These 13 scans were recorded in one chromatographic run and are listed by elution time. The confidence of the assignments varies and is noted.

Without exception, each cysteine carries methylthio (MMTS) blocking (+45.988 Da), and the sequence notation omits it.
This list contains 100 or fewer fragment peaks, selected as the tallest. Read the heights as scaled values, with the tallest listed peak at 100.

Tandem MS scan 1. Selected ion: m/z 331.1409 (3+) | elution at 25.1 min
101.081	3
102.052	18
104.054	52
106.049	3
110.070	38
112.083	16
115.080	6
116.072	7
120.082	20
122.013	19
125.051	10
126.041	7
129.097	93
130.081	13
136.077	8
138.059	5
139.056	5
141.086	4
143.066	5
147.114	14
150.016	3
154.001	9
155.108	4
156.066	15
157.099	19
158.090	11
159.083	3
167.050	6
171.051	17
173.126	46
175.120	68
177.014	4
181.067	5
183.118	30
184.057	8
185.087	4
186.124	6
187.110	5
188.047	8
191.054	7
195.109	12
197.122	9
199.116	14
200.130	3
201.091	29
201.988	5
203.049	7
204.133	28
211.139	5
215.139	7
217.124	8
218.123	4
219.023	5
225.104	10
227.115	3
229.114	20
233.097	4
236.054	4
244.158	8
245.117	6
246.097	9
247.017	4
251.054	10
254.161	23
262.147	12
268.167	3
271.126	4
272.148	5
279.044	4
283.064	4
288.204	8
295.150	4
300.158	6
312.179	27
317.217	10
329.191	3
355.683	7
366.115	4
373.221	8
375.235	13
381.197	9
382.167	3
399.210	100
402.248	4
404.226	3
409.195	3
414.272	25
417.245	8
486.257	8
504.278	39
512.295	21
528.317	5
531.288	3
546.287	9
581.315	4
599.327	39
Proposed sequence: NCESLSHR (98%)
Neutral mass: 990.401 Da
Ions assigned: y1 at 175.120 | y2 at 312.179 | y3 at 399.210 | y4 at 512.295 | y5 at 599.327 | y1-NH3 at 158.090 | y2-NH3 at 295.150 | y3-H2O at 381.197 | y5-H2O at 581.315 | y6-H2O^2+ at 355.683 | a2 at 236.054 | Imm-H at 110.070

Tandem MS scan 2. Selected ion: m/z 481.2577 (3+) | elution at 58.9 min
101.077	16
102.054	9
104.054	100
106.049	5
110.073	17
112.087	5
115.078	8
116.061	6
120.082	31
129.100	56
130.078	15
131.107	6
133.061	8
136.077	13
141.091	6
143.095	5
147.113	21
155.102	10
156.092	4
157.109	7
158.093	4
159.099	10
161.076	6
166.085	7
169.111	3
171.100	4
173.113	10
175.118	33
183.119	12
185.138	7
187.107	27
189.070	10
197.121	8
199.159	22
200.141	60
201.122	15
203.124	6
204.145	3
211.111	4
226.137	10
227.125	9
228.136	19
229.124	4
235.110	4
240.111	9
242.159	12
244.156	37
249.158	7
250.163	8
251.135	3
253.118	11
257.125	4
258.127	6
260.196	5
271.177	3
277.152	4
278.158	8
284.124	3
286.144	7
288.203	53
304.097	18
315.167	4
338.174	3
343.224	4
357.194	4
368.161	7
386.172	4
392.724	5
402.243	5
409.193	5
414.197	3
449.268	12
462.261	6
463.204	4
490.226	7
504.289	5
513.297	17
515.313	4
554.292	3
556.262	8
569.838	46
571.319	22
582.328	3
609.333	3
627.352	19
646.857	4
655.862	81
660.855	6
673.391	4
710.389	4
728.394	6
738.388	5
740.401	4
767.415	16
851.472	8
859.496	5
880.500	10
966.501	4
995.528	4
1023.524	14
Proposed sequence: MGDLQLGRPGEIR (99%)
Neutral mass: 1440.751 Da
Ions assigned: y1 at 175.118 | y2 at 288.203 | y5 at 571.319 | y7^2+ at 392.724 | y8^2+ at 449.268 | y9^2+ at 513.297 | y10^2+ at 569.838 | y11^2+ at 627.352 | y12^2+ at 655.862 | b2 at 189.070 | b3 at 304.097 | y1-H2O at 157.109 | y1-NH3 at 158.093 | y2-NH3 at 271.177 | y4-NH3^2+ at 229.124 | y5-NH3 at 554.292 | y6-NH3 at 710.389 | y7-NH3 at 767.415 | y8-NH3 at 880.500 | y9-H2O^2+ at 504.289 | y12-H2O^2+ at 646.857 | a2 at 161.076 | int PGE at 284.124 | int GDLQ at 414.197 | Imm-E at 102.054 | Imm-M at 104.054 | Imm-R-NH3 at 112.087

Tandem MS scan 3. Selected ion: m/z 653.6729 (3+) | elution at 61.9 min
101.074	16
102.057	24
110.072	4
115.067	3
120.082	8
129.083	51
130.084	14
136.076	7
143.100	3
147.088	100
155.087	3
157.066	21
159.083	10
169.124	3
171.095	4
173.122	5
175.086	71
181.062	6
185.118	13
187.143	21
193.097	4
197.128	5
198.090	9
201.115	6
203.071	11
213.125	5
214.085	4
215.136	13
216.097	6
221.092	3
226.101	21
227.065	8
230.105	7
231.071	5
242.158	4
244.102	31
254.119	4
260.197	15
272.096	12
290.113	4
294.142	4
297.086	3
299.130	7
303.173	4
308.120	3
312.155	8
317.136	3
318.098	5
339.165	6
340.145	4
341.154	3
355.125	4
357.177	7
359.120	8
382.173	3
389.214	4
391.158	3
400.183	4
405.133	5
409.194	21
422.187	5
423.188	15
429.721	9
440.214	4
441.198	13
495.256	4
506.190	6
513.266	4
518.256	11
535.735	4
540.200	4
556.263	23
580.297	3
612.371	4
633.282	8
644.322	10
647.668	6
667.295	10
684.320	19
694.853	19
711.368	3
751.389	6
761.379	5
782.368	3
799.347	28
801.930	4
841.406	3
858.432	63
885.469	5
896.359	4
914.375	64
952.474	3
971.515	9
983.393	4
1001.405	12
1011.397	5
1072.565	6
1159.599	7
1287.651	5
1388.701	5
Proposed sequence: QDITITGASTLPKDEVDR (99%)
Neutral mass: 1957.997 Da
Ions assigned: y3 at 389.214 | y4 at 518.256 | y5 at 633.282 | y6 at 761.379 | y7 at 858.432 | y7^2+ at 429.721 | y8 at 971.515 | y9 at 1072.565 | y10 at 1159.599 | y10^2+ at 580.297 | y12 at 1287.651 | y12^2+ at 644.322 | y13 at 1388.701 | y13^2+ at 694.853 | y14^2+ at 751.389 | y15^2+ at 801.930 | b3 at 357.177 | y7-NH3 at 841.406 | b2-NH3 at 227.065 | b3-H2O at 339.165 | b3-NH3 at 340.145 | b4-H2O at 440.214 | b4-NH3 at 441.198 | b7-H2O at 711.368 | a2 at 216.097 | precursor-H2O^3+ at 647.668 | int PKDEVD at 684.320

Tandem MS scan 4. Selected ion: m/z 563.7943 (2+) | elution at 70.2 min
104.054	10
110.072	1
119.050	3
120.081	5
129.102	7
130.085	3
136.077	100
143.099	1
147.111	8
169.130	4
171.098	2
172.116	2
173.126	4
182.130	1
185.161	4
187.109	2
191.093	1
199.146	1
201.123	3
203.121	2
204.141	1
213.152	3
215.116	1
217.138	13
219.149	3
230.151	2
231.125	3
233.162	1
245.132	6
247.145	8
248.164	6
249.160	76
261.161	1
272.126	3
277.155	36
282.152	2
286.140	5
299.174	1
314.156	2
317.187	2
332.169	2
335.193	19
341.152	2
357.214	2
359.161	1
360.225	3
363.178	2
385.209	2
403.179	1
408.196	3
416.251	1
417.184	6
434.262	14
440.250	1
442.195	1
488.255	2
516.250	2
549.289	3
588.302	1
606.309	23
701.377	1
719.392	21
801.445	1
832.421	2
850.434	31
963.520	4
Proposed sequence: YLMLGDVSTK (99%)
Neutral mass: 1125.574 Da
Ions assigned: y1 at 147.111 | y2 at 248.164 | y3 at 335.193 | y4 at 434.262 | y5 at 549.289 | y6 at 606.309 | y7 at 719.392 | y8 at 850.434 | y9 at 963.520 | b2 at 277.155 | b3 at 408.196 | y1-H2O at 129.102 | y1-NH3 at 130.085 | y2-H2O at 230.151 | y4-H2O at 416.251 | y6-H2O at 588.302 | y7-H2O at 701.377 | y8-H2O at 832.421 | a2 at 249.160 | int VS at 187.109 | int LM-CO at 217.138 | int LM at 245.132 | int GDV at 272.126 | int LGD at 286.140 | int LGDV at 385.209 | int MLGD at 417.184 | Imm-M at 104.054 | Imm-Y at 136.077

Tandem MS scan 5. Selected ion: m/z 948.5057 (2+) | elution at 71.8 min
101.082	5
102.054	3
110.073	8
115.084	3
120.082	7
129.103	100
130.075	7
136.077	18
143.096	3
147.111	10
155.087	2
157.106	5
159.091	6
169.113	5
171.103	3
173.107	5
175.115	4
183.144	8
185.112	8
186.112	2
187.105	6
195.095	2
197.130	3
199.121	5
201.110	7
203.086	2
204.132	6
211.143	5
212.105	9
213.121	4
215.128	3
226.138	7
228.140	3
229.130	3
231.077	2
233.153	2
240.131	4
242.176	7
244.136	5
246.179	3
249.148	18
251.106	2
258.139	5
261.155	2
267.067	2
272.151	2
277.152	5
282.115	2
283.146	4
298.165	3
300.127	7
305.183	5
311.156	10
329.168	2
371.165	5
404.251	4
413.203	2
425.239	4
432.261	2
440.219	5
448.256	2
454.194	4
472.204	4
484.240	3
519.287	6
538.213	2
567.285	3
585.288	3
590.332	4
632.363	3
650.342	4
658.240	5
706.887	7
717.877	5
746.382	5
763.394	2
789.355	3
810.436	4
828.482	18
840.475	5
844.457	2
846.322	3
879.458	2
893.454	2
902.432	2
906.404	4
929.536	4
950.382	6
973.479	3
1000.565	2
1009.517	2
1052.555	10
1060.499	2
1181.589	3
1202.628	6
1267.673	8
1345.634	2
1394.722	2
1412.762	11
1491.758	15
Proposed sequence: YLKPNVEPDHIASWVK (99%)
Neutral mass: 1894.997 Da
Ions assigned: y1 at 147.111 | y2 at 246.179 | y3 at 432.261 | y4 at 519.287 | y5 at 590.332 | y7 at 840.475 | y9 at 1052.555 | y10 at 1181.589 | y12 at 1394.722 | y13 at 1491.758 | y13^2+ at 746.382 | y14^2+ at 810.436 | b2 at 277.152 | b7 at 844.457 | y1-H2O at 129.103 | Imm-E at 102.054 | Imm-H at 110.073 | Imm-Y at 136.077 | Imm-W at 159.091

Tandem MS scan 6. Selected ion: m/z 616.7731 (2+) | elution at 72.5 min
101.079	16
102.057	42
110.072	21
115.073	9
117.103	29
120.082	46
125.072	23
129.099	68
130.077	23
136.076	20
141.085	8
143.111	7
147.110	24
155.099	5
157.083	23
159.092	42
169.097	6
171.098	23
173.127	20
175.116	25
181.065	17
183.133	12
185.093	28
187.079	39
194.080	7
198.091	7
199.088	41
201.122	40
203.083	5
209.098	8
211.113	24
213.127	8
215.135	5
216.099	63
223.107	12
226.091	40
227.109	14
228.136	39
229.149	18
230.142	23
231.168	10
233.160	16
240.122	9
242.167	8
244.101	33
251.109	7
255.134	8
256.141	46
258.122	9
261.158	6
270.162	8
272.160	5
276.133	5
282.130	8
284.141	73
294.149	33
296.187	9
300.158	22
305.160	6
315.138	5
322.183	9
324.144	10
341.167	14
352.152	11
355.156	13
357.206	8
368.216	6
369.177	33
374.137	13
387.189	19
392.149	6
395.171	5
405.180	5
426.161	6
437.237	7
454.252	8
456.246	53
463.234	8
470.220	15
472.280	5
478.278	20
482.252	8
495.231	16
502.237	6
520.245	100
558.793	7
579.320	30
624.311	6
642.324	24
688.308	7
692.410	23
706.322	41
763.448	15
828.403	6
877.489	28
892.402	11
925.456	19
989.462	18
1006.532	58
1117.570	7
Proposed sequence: NEPWWPEM(ox)K (99%)
Neutral mass: 1231.532 Da
Ions assigned: y2 at 294.149 | y4 at 520.245 | y5 at 706.322 | y6 at 892.402 | y7 at 989.462 | y7^2+ at 495.231 | y3-H2O at 405.180 | y4-CH4SO at 456.246 | y4-H2O at 502.237 | y5-CH4SO at 642.324 | y5-H2O at 688.308 | y6-CH4SO at 828.403 | y7-CH4SO at 925.456 | y7-CH4SO^2+ at 463.234 | a2 at 216.099 | Imm-E at 102.057 | Imm-W at 159.092

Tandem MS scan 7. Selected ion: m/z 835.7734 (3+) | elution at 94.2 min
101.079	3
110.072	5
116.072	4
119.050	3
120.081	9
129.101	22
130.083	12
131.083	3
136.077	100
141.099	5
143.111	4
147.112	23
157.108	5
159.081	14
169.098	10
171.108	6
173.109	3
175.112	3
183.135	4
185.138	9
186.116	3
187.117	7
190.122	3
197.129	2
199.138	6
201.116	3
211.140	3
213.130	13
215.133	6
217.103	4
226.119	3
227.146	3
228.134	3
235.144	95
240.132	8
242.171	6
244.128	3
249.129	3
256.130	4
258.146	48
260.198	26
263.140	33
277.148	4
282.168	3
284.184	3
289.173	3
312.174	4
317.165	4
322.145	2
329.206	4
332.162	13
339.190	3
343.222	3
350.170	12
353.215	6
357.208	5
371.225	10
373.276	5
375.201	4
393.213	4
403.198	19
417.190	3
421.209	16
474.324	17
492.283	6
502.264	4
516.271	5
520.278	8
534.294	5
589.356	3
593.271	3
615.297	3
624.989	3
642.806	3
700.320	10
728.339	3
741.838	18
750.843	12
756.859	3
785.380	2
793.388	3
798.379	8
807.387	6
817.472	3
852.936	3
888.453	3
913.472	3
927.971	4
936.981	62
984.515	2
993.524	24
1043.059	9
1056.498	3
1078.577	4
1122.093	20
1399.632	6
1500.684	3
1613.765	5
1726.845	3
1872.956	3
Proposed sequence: YVSAVLPASTEELRGDEVDTIIK (99%)
Neutral mass: 2504.298 Da
Ions assigned: y1 at 147.112 | y2 at 260.198 | y4 at 474.324 | y5 at 589.356 | y7 at 817.472 | y15^2+ at 852.936 | y16^2+ at 888.453 | y17 at 1872.956 | y17^2+ at 936.981 | y18^2+ at 993.524 | y19^2+ at 1043.059 | y20^2+ at 1078.577 | y21^2+ at 1122.093 | b2 at 263.140 | b3 at 350.170 | b4 at 421.209 | b5 at 520.278 | y1-H2O at 129.101 | y17-H2O^2+ at 927.971 | y18-H2O^2+ at 984.515 | b3-H2O at 332.162 | b4-H2O at 403.198 | b5-H2O at 502.264 | a2 at 235.144 | a4 at 393.213 | a5 at 492.283 | int PA at 169.098 | int PAS at 256.130 | int VSA at 258.146 | Imm-Y at 136.077

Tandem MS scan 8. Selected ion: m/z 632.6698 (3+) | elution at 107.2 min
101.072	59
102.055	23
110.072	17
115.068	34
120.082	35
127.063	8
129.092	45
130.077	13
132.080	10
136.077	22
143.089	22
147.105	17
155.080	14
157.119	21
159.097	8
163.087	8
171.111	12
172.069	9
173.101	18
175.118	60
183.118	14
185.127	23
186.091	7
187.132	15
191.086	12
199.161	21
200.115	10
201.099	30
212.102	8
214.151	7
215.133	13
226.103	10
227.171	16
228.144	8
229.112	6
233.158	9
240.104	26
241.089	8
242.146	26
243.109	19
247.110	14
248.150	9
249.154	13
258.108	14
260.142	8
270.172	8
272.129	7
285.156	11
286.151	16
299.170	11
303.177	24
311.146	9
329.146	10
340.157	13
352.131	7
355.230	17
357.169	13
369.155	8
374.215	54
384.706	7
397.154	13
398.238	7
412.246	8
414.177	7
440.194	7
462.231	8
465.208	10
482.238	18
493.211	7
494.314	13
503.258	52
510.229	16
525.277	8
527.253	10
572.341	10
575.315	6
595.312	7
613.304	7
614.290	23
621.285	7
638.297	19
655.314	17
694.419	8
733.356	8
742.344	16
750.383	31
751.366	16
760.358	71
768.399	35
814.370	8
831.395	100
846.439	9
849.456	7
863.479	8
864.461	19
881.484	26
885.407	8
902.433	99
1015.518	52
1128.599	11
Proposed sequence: GGQNGIQLLLAAEQEAQR (99%)
Neutral mass: 1894.988 Da
Ions assigned: y1 at 175.118 | y2 at 303.177 | y3 at 374.215 | y4 at 503.258 | y6 at 760.358 | y7 at 831.395 | y8 at 902.433 | y9 at 1015.518 | y10 at 1128.599 | b3 at 243.109 | b5 at 414.177 | b6 at 527.253 | b7 at 655.314 | b8 at 768.399 | b9 at 881.484 | y2-NH3 at 286.151 | y5-H2O at 613.304 | y5-NH3 at 614.290 | y6-H2O at 742.344 | y7-NH3 at 814.370 | y8-NH3 at 885.407 | b6-NH3 at 510.229 | b8-H2O at 750.383 | b8-NH3 at 751.366 | b9-H2O at 863.479 | b9-NH3 at 864.461 | int GI at 171.111 | int LA at 185.127 | int EQ at 258.108 | int NGI at 285.156 | int GIQ at 299.170 | int AEQ at 329.146 | Imm-Q at 101.072 | Imm-E at 102.055

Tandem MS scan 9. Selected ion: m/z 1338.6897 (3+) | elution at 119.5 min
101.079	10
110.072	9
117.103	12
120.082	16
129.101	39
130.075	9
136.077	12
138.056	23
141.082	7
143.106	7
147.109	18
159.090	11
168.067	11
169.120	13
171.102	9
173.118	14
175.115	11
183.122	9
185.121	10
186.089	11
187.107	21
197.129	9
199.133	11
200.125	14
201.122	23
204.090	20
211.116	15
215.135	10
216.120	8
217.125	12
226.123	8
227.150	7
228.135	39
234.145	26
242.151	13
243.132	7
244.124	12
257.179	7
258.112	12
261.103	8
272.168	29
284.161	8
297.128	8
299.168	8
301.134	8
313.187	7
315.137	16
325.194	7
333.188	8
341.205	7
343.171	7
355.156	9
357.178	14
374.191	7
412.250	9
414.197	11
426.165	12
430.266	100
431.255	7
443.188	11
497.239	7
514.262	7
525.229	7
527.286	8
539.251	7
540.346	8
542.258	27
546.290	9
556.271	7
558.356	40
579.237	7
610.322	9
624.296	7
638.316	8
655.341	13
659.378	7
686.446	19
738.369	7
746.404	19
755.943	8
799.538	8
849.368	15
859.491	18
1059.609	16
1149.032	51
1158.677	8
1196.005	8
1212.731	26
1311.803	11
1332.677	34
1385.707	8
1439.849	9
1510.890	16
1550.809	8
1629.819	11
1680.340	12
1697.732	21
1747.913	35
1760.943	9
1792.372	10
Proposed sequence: VQENALTGTTTKADDASEANMELLAQVGENLLKKPVSK (90%)
Neutral mass: 4013.047 Da
Ions assigned: y2 at 234.145 | y4 at 430.266 | y5 at 558.356 | y6 at 686.446 | y7 at 799.538 | y11 at 1212.731 | y12 at 1311.803 | y13 at 1439.849 | y14 at 1510.890 | y14^2+ at 755.943 | y26^2+ at 1385.707 | y29^2+ at 1550.809 | y31^2+ at 1629.819 | y32^2+ at 1680.340 | b2 at 228.135 | b3 at 357.178 | b5 at 542.258 | b6 at 655.341 | y1-H2O at 129.101 | y4-H2O at 412.250 | y5-H2O at 540.346 | b5-NH3 at 525.229 | b6-NH3 at 638.316 | b7-H2O at 738.369 | a5 at 514.262 | precursor-H2O^3+ at 1332.677 | int PVS at 284.161 | int NAL at 299.168 | int LAQ at 313.187 | int QVGE at 414.197 | int QENA at 443.188

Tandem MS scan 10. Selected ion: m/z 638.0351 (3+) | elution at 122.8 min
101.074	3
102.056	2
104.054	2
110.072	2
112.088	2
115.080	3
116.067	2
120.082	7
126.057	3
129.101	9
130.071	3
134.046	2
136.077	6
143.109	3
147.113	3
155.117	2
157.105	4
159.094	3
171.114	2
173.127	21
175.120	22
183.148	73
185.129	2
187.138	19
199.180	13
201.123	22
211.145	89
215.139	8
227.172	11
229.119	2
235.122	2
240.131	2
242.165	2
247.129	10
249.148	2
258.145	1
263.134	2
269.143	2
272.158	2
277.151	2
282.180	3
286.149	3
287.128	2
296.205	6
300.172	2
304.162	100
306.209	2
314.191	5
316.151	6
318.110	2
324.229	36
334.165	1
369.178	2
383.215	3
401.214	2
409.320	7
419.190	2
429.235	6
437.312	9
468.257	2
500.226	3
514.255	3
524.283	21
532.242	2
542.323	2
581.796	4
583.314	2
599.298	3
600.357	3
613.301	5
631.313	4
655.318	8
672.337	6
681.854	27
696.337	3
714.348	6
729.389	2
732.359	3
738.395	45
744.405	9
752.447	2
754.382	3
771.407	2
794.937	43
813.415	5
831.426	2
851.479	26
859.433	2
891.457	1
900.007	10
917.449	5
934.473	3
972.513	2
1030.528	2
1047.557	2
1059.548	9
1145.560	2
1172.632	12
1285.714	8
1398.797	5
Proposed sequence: IPLILSLDIYVPRDER (50%) / IPLLLSLDIYVPRDER (50%)
Neutral mass: 1911.083 Da
Ions assigned (first sequence): y1 at 175.120 | y2 at 304.162 | y3 at 419.190 | y5 at 672.337 | y6 at 771.407 | y7 at 934.473 | y8 at 1047.557 | y8^2+ at 524.283 | y9^2+ at 581.796 | y11^2+ at 681.854 | y12^2+ at 738.395 | y13^2+ at 794.937 | y14^2+ at 851.479 | y15^2+ at 900.007 | b2 at 211.145 | b3 at 324.229 | b4 at 437.312 | y2-H2O at 286.149 | y5-NH3 at 655.318 | y6-NH3 at 754.382 | y7-NH3 at 917.449 | y8-NH3 at 1030.528 | y9-NH3 at 1145.560 | y12-H2O^2+ at 729.389 | a2 at 183.148 | a4 at 409.320 | int LS-CO at 173.127 | int LS at 201.123 | int LD at 229.119 | int SLD at 316.151 | int LSLD at 429.235 | int VPRD at 468.257 | Imm-E at 102.056 | Imm-R-NH3 at 112.088 | Imm-Y at 136.077

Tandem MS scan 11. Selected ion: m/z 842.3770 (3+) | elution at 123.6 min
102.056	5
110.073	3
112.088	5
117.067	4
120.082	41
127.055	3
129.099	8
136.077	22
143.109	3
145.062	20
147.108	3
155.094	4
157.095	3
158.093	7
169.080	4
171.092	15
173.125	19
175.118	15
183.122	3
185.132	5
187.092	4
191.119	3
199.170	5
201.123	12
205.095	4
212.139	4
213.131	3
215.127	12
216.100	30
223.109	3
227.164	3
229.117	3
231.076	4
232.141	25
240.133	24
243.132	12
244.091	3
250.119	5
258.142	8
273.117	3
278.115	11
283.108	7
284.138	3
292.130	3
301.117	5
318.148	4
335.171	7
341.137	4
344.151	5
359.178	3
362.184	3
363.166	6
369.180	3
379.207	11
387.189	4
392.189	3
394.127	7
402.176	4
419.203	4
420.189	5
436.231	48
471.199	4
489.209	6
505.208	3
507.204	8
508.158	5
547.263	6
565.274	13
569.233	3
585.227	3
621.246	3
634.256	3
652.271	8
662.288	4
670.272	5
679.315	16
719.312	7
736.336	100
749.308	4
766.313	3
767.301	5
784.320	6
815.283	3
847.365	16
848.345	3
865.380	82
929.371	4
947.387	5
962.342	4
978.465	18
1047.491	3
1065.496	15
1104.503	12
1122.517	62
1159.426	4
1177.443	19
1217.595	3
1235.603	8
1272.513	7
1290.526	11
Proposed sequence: SGAFGSYNYDDLIGSLEGNEGFGR (99%)
Neutral mass: 2524.109 Da
Ions assigned: y1 at 175.118 | y2 at 232.141 | y3 at 379.207 | y4 at 436.231 | y5 at 565.274 | y6 at 679.315 | y7 at 736.336 | y8 at 865.380 | y9 at 978.465 | y10 at 1065.496 | y11 at 1122.517 | y12 at 1235.603 | b2 at 145.062 | b3 at 216.100 | b4 at 363.166 | b5 at 420.189 | b8 at 784.320 | b9 at 947.387 | b11 at 1177.443 | b12 at 1290.526 | y1-NH3 at 158.093 | y3-NH3 at 362.184 | y4-NH3 at 419.203 | y5-H2O at 547.263 | y6-NH3 at 662.288 | y7-NH3 at 719.312 | y8-H2O at 847.365 | y8-NH3 at 848.345 | y10-H2O at 1047.491 | y11-H2O at 1104.503 | y12-H2O at 1217.595 | b5-H2O at 402.176 | b6-H2O at 489.209 | b7-H2O at 652.271 | b8-H2O at 766.313 | b8-NH3 at 767.301 | b9-H2O at 929.371 | b11-H2O at 1159.426 | b12-H2O at 1272.513 | a2 at 117.067 | a4 at 335.171 | int SL at 201.123 | int FG at 205.095 | int DL at 229.117 | int LE at 243.132 | int NE at 244.091 | int YN-CO at 250.119 | int YN at 278.115 | int FGS at 292.130 | int EGN at 301.117 | int GSLE at 387.189 | int YDD at 394.127 | Imm-E at 102.056 | Imm-R-NH3 at 112.088 | Imm-F at 120.082 | Imm-Y at 136.077

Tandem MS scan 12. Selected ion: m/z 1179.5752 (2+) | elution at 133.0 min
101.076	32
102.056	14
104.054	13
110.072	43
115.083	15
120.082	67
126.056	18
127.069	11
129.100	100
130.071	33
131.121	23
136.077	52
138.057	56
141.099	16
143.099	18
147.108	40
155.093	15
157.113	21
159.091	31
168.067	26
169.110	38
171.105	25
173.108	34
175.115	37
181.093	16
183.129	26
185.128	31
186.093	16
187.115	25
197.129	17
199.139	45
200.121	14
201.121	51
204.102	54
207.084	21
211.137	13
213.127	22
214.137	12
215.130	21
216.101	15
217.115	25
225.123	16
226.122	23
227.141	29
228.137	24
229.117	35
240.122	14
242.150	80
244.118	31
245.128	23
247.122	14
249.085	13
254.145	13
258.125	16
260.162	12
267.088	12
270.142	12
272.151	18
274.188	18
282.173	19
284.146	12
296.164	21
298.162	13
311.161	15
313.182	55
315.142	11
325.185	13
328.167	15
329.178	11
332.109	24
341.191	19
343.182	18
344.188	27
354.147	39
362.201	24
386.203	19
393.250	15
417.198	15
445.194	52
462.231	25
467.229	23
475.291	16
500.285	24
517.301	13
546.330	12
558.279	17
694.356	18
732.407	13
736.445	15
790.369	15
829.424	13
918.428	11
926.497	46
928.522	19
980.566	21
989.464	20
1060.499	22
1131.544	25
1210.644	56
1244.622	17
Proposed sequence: VETDVDLQDVLAAAQAAADSAER (90%)
Neutral mass: 2357.136 Da
Ions assigned: y4 at 462.231 | y8 at 790.369 | y9 at 918.428 | y10 at 989.464 | y11 at 1060.499 | y12 at 1131.544 | y13 at 1244.622 | b2 at 229.117 | b4 at 445.194 | a2 at 201.121 | a4 at 417.198 | Imm-E at 102.056

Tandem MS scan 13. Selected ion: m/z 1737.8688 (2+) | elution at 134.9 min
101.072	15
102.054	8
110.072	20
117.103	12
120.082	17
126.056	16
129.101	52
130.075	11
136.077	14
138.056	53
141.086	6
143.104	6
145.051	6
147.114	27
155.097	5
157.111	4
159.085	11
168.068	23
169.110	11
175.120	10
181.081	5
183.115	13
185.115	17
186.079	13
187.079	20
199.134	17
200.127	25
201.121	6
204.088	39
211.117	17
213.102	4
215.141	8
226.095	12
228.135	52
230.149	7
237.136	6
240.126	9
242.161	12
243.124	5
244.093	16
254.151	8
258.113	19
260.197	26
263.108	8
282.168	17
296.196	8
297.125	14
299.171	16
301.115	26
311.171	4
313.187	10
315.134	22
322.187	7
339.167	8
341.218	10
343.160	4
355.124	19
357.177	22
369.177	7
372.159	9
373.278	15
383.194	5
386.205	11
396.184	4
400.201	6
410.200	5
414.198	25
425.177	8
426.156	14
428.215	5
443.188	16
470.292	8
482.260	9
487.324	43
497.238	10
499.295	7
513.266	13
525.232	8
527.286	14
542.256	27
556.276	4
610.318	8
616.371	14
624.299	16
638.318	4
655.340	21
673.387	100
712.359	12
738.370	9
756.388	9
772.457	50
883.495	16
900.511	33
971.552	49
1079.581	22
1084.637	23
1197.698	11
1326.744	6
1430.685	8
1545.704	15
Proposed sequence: VQENALTGTTTKADDASEANMELLAQVGENLLK (98%)
Neutral mass: 3473.723 Da
Ions assigned: y1 at 147.114 | y2 at 260.197 | y3 at 373.278 | y4 at 487.324 | y5 at 616.371 | y6 at 673.387 | y7 at 772.457 | y8 at 900.511 | y9 at 971.552 | y10 at 1084.637 | y12 at 1326.744 | b2 at 228.135 | b3 at 357.177 | b5 at 542.256 | b6 at 655.340 | b7 at 756.388 | y1-H2O at 129.101 | y4-NH3 at 470.292 | y8-NH3 at 883.495 | b3-H2O at 339.167 | b5-NH3 at 525.232 | b6-NH3 at 638.318 | b7-H2O at 738.370 | int NAL at 299.171 | int GEN at 301.115 | int LAQ at 313.187 | int NLL at 341.218 | int QVGE at 414.198 | int ENAL at 428.215 | int QENA at 443.188 | Imm-Q at 101.072 | Imm-E at 102.054

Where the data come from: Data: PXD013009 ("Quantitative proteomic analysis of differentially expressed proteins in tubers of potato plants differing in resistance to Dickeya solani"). The specimen is from Solanum tuberosum. Sample conditions: material: tuber tissue. The peptides come from proteins digested with trypsin. Acquisition instrument: Q Exactive.